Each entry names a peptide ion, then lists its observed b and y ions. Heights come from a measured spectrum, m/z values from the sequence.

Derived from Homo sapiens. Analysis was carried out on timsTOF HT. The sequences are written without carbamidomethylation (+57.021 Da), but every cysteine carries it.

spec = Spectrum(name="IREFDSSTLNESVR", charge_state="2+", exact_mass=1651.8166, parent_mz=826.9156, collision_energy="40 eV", peaks=[
    (361.2194, 100, "y3"),
    (661.3304, 86, "b5"),
    (717.3890, 61, "y6"),
    (835.3945, 54, "b7"),
    (992.5007, 45, "y9"),
    (1107.5277, 29, "y10")
])

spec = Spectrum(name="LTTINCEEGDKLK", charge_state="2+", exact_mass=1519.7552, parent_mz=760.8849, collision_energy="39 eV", peaks=[
    (260.1969, 41, "y2"),
    (388.2918, 78, "y3"),
    (429.2708, 40, "b4"),
    (503.3188, 46, "y4"),
    (543.3137, 24, "b5"),
    (560.3402, 54, "y5"),
    (689.3828, 15, "y6"),
    (818.4254, 32, "y7"),
    (832.3869, 50, "b7"),
    (961.4295, 20, "b8"),
    (978.4561, 24, "y8"),
    (1092.4990, 22, "y9"),
    (1205.5830, 100, "y10"),
    (1306.6307, 58, "y11")
])

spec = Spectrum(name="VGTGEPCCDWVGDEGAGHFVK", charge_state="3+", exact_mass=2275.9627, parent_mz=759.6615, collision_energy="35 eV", peaks=[
    (315.1663, 67, "b4"),
    (329.6872, 80, "y6^2"),
    (444.2089, 52, "b5"),
    (558.2776, 100, "y11^2"),
    (651.3173, 51, "y12^2"),
    (658.3671, 20, "y6"),
    (715.3886, 84, "y7"),
    (788.8461, 44, "y14^2"),
    (868.8614, 50, "y15^2"),
    (917.3878, 29, "y16^2"),
    (959.4581, 49, "y9"),
    (1016.4796, 52, "y10"),
    (1060.9437, 64, "y19^2"),
    (1089.4543, 58, "y20^2"),
    (1162.4292, 45, "b10")
])

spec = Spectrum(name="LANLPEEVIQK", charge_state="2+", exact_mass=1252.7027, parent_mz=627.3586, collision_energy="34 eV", peaks=[
    (299.1714, 100, "b3"),
    (412.2554, 33, "b4"),
    (487.3239, 17, "y4"),
    (842.4618, 20, "y7"),
    (1140.6259, 23, "y10")
])

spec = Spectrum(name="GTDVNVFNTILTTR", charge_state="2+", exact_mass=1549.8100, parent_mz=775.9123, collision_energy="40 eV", peaks=[
    (274.1034, 38, "b3"),
    (373.1718, 44, "b4"),
    (377.2143, 42, "y3"),
    (487.2147, 59, "b5"),
    (490.2984, 100, "y4"),
    (586.2831, 14, "b6"),
    (603.3824, 30, "y5"),
    (704.4301, 40, "y6"),
    (733.3515, 22, "b7"),
    (818.4730, 17, "y7"),
    (965.5414, 16, "y8"),
    (1064.6099, 27, "y9"),
    (1178.6528, 12, "y10"),
    (1277.7212, 21, "y11")
])

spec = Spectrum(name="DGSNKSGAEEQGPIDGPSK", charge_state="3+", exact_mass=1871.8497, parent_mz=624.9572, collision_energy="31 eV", peaks=[
    (359.1617, 57, "b8^2"),
    (388.2191, 68, "y4"),
    (488.2043, 55, "b10^2"),
    (502.2256, 96, "b5"),
    (503.2460, 32, "y5"),
    (514.2563, 100, "y10^2"),
    (552.2336, 40, "b11^2"),
    (580.7444, 64, "b12^2"),
    (589.2576, 29, "b6"),
    (616.3301, 99, "y6"),
    (646.2791, 61, "b7"),
    (713.3828, 67, "y7"),
    (717.3162, 79, "b8"),
    (770.4043, 100, "y8"),
    (820.3633, 91, "b17^2"),
    (846.3588, 27, "b9"),
    (898.4629, 27, "y9"),
    (975.4014, 61, "b10"),
    (1027.5055, 27, "y10"),
    (1370.6183, 61, "b14")
])